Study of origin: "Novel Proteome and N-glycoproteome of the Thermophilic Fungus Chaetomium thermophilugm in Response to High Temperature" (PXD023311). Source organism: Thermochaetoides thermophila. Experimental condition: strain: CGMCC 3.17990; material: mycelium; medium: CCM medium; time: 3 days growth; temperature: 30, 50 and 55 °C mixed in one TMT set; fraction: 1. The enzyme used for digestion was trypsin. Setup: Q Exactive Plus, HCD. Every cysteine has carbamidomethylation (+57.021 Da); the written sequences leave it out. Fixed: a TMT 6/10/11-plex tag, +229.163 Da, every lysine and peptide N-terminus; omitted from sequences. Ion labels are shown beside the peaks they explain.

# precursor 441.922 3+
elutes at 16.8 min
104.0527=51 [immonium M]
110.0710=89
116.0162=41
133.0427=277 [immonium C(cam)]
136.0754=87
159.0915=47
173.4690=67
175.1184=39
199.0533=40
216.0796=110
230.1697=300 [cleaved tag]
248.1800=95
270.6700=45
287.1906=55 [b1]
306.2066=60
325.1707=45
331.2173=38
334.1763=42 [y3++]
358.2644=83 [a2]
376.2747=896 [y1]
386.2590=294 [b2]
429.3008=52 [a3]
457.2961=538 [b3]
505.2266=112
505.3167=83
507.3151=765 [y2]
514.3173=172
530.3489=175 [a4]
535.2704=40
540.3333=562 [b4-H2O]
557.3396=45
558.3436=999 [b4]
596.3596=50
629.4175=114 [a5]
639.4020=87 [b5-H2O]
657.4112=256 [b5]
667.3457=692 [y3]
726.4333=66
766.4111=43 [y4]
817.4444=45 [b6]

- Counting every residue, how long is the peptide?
  8 amino acid residues.

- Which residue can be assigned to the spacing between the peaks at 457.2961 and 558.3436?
  A residue mass of 101.0477, that of threonine (T), matches the observed gap of 101.0475.

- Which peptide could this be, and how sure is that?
  #1 GVATVCMK 0.99